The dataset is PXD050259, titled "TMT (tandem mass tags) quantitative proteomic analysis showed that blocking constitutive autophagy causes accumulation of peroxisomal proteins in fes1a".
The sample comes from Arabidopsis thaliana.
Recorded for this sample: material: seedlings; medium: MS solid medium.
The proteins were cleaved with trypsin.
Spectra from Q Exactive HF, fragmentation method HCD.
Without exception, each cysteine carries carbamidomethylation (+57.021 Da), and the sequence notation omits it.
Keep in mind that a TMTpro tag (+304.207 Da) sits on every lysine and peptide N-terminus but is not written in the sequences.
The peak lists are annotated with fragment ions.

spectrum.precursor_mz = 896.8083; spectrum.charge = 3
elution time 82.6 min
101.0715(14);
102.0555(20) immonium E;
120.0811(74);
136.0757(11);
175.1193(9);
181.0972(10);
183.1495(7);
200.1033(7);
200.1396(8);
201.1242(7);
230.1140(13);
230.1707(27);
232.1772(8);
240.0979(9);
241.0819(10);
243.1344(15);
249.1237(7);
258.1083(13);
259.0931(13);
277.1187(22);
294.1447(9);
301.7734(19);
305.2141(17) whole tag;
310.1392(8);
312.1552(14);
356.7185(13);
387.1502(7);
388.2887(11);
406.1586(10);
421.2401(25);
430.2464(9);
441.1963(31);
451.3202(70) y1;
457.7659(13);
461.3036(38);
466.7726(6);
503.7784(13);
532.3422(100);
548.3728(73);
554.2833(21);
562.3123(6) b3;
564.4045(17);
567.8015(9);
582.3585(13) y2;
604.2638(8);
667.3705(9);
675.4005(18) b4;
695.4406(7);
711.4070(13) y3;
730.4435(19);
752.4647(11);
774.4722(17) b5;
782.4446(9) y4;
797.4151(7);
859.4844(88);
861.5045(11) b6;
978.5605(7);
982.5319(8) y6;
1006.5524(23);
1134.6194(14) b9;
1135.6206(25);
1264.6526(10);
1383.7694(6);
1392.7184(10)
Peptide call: EGAIVSASDISAAMVAEAEMK
Probability correct: 90%
Lower-ranked matches: none found
Modifications: only the fixed ones
Precursor mass error: +0.9 ppm
Share of listed intensity explained: 18%
Protein: Magnesium protoporphyrin IX methyltransferase, chloroplastic (CHLM, Q9SW18)
Residues: 165-185
Organism: Arabidopsis thaliana